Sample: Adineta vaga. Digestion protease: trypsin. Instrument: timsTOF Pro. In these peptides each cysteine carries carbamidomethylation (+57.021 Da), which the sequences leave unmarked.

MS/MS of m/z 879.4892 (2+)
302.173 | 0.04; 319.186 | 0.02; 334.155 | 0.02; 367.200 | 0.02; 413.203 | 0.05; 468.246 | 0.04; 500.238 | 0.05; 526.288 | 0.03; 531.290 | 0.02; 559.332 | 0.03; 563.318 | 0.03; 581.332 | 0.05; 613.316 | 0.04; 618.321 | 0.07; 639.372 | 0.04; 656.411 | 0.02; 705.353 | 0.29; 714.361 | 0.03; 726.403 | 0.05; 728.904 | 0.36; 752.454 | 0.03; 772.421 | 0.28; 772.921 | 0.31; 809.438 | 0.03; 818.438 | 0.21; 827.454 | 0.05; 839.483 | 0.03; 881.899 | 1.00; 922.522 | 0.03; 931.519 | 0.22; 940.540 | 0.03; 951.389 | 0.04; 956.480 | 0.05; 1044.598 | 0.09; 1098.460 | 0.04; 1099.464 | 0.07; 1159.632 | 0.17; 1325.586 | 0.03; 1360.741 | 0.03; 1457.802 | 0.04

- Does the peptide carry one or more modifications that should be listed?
  No modification to report.

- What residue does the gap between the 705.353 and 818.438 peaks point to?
  gap=113.085; residue=leucine or isoleucine (L/I); residue mass=113.084

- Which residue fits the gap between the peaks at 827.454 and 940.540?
  The residue matching the gap of 113.086 is leucine or isoleucine (L/I), residue mass 113.084.

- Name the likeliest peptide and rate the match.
  TISPSIDILISSNLER, confident, 99%

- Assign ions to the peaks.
  531.290 = y4 | 618.321 = y5 | 705.353 = y6 | 818.438 = y7 | 931.519 = y8 | 1044.598 = y9 | 1159.632 = y10 | 728.904 = y13++ | 772.421 = y14++ | 302.173 = b3 | 714.361 = b7 | 827.454 = b8 | 940.540 = b9 | 468.246 = b5-H2O | 581.332 = b6-H2O | 809.438 = b8-H2O | 922.522 = b9-H2O | 413.203 = int PSID | 526.288 = int PSIDI | 639.372 = int PSIDIL | 772.921 = y14++ iso1